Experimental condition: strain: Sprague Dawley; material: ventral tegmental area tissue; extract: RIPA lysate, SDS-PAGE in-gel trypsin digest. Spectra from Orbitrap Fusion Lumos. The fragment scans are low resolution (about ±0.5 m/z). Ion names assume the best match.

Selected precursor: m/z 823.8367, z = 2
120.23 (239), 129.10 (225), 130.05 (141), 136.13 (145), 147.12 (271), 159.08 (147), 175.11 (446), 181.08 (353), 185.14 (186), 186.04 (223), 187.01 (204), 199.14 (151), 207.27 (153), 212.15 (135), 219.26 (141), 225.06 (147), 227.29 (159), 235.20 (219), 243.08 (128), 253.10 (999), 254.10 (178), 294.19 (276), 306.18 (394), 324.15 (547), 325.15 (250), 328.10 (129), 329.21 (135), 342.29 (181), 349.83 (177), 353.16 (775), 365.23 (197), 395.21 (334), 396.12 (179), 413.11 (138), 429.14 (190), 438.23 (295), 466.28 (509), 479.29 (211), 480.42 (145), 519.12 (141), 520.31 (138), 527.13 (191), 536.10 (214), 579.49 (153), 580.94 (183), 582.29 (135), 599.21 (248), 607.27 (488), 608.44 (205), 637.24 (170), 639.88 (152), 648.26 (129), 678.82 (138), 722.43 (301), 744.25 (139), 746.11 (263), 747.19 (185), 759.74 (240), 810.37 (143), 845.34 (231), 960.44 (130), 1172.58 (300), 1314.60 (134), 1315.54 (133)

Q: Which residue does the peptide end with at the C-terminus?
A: It is lysine (K).

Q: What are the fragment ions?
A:
m/z 120.23: imm F
m/z 129.10: y1-H2O
m/z 147.12: y1
m/z 225.06: a2
m/z 253.10: b2
m/z 294.19: y2
m/z 306.18: b3-H2O
m/z 324.15: b3
m/z 365.23: y3
m/z 395.21: b4
m/z 479.29: y4
m/z 607.27: y6
m/z 608.44: y6 isotope
m/z 722.43: y7

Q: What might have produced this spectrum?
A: HDAAT(+79.97)CFVDAGNAFK
Assignment confidence: very high

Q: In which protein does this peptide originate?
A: Alpha-soluble NSF attachment protein (Napa, P54921), residues 79 to 93.

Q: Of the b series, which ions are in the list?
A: b2, b3 and b4.

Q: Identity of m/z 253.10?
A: m/z 253.10 represents b2, namely the first 2 residues (HD), charge 1+.

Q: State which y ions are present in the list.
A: y1, y2, y3, y4, y6 and y7.